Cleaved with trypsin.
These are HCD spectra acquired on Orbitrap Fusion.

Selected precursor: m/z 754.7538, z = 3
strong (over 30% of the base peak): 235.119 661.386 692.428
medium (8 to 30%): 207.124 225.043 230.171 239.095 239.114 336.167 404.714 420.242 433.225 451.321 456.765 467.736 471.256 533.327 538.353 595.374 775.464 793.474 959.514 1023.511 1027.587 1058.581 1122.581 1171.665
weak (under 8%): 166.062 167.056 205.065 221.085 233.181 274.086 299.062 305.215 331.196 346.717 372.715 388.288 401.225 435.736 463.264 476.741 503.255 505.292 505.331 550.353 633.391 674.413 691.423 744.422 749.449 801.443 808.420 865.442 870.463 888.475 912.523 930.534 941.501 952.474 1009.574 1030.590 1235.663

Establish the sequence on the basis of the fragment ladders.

The precursor at m/z 754.7538 with charge 3+ has a neutral mass of 2261.240 Da.

With water plus a proton (19.018) as the starting point, the y ladder from the C-terminus reads:
y1 451.321: +432.303 = K(+304.21)
y2 538.353: +87.032 = S
y3 595.374: +57.021 = G
y4 692.428: +97.054 = P
y5 793.474: +101.046 = T
y6 930.534: +137.060 = H
y7 1027.587: +97.053 = P
Gap from the last y ion to MH+: 1234.66 = a gap of unknown composition

The b ladder begins at 1.007 (a proton) and is read from the N-terminus:
b1 420.242: +419.235 = D with the terminal +304.21
b2 533.327: +113.085 = L/I
b3 661.386: +128.059 = Q
b4 808.420: +147.034 = M(+15.99)
b5 865.442: +57.022 = G
b6 952.474: +87.032 = S
b7 1023.511: +71.037 = A
b8 1122.581: +99.070 = V
b9 1235.663: +113.082 = L/I

The peptide matched here is [+304.2071]-DIQM[+15.9949]GSAVLPHTPGSK[+304.2071]; its mass is calculated as 2261.233 Da. Caveat: nothing in these steps tells L from I.

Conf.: 0.99
Assigned peaks: 205.07 internal-M[+15.9949]G, 207.12 internal-PH-CO, 235.12 internal-PH, 239.11 internal-HT, 305.22 intact tag, 336.17 internal-PHT, 346.72 y4++, 420.24 b1+, 451.32 y1+, 456.77 y6-H2O++, 505.29 y7-H2O++, 505.33 a2+, 533.33 b2+, 538.35 y2+, 595.37 y3+, 633.39 a3+, 661.39 b3+, 674.41 y4-H2O+, 692.43 y4+, 744.42 b4-CH4SO+, 775.46 y5-H2O+, 793.47 y5+, 801.44 y13++, 808.42 b4+, 865.44 b5+, 888.48 b6-CH4SO+, 912.52 y6-H2O+, 930.53 y6+, 952.47 b6+, 959.51 b7-CH4SO+, 1009.57 y7-H2O+, 1023.51 b7+, 1027.59 y7+, 1058.58 b8-CH4SO+, 1122.58 b8+, 1171.67 b9-CH4SO+, 1235.66 b9+